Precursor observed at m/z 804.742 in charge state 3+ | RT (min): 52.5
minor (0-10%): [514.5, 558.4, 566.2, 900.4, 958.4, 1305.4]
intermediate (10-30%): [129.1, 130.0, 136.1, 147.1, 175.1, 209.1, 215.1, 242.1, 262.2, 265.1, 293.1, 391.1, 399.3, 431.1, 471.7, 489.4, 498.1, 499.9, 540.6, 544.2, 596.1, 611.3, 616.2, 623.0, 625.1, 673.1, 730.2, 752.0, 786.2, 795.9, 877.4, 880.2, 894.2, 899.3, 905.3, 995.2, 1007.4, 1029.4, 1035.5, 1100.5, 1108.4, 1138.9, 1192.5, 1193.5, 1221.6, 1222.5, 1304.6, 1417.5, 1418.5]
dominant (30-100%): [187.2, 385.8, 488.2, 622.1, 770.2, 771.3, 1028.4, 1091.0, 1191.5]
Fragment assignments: 175.1: y1 | 431.1: y3 | 544.2: y4 | 673.1: y5 | 770.2: y6 | 385.8: y6^2 | 899.3: y7 | 1028.4: y8 | 1191.5: y9 | 1304.6: y10 | 1035.5: y17^2 | 215.1: b2 | 498.1: b9^2 | 1108.4: b10 | 1221.6: b11 | 611.3: b11^2 | 187.2: a2 | 136.1: imm Y | 771.3: y6+i | 900.4: y7+i | 1029.4: y8+i | 1192.5: y9+i | 1222.5: b11+i | 1305.4: y10+i
Possible identities:
* TLQSNSQHVLIYEEPEIQQR (confidence 0.99)
Mods: none; Molecular formula: C104H166N30O36; Calculated mass: 2411.2081 Da; Share of listed intensity explained: 48%; Bonds covered: 12 of 19; Neutral mass: 2411.204 Da

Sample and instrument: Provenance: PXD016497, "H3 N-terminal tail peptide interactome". The biological material was derived from Xenopus laevis. The sample: material: egg extract; extract: biotinylated H3.3 N-terminal tail peptide pull-down, streptavidin beads. Proteolysis was carried out with trypsin. Spectra from Orbitrap Fusion, fragmentation method HCD. The fragment scans are low resolution (about ±0.5 m/z).